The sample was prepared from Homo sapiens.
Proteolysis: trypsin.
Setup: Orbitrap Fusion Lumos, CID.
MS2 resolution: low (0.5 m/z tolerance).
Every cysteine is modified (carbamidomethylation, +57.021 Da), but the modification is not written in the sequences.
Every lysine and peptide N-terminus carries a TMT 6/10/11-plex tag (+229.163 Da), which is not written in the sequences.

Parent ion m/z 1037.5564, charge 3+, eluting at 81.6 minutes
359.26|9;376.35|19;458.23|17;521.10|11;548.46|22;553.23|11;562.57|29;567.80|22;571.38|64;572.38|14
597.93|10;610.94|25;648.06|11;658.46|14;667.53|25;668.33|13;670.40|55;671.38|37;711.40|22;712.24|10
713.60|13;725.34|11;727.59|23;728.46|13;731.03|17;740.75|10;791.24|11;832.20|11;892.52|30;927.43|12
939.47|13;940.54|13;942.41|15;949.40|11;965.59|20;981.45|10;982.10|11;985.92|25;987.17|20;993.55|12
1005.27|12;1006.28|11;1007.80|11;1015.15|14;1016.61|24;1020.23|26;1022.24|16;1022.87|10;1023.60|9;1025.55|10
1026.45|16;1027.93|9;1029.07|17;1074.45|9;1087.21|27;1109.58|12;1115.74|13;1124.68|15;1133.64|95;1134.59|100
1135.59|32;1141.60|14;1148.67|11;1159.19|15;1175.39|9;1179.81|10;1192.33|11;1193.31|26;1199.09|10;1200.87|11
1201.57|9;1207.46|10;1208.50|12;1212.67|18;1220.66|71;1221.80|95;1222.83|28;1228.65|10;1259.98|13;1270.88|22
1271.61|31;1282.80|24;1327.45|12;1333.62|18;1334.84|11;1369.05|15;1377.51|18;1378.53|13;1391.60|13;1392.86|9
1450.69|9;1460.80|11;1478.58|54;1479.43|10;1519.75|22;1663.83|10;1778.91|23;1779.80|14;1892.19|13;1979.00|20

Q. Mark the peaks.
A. 376.35 y1, 548.46 y3, 711.40 y4, 949.40 y6, 1133.64 y8, 1220.66 y9, 610.94 y9++, 1333.62 y10, 667.53 y10++, 1519.75 y12, 1270.88 y22++, 1327.45 y23++, 359.26 b1, 458.23 b2, 571.38 b3, 670.40 b4, 727.59 b5, 939.47 b7, 1141.60 b9, 1228.65 b10, 1478.58 b12, 832.20 b14++, 1200.87 b21++, 1460.80 b12-H2O, 731.03 b12-H2O++, 1029.07 b18-H2O++, 572.38 b3 isotope, 712.24 y4 isotope, 728.46 b5 isotope, 1479.43 b12 isotope

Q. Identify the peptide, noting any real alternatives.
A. EVIVGPDTTSYSLADLSPSTHYTAK
ID confidence: 0.99

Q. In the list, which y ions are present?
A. y1, y3, y4, y6, y8, y9, y10, y12, y22 and y23.

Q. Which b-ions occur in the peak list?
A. b1, b2, b3, b4, b5, b7, b9, b10, b12, b14 and b21.